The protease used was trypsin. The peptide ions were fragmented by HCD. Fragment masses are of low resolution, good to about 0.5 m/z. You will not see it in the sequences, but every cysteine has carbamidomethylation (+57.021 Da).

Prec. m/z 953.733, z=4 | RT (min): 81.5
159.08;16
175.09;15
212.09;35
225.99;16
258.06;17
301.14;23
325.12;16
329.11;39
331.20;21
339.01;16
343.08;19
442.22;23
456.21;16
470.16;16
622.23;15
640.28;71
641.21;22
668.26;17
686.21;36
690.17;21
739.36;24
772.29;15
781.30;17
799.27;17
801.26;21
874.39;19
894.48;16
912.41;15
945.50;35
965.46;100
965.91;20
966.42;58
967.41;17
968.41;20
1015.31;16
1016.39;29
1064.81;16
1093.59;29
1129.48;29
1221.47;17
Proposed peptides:
1. ASAVLPGVSESEILSNEVFQEAGEM(+15.99)KQPEVPSPLAR [90%]
Formula: C165H267N43O58S; Monoisotopic mass: 3810.8986 Da; Share of listed intensity explained: 51%; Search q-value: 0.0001; Observed mass: 3810.903 Da
Peaks accounted for: 159.08 (b2+); 175.09 (y1+); 212.09 (b3-H2O+); 301.14 (a4+); 329.11 (b4+); 442.22 (b5+); 456.21 (y4+); 622.23 (y6-H2O+); 640.28 (y6+); 641.21 (y6+ isotope); 739.36 (y7+); 965.46 (y9+); 965.91 (b19++); 1015.31 (y18++); 1064.81 (y19++); 1093.59 (y10+); 1129.48 (y20++ or b22++)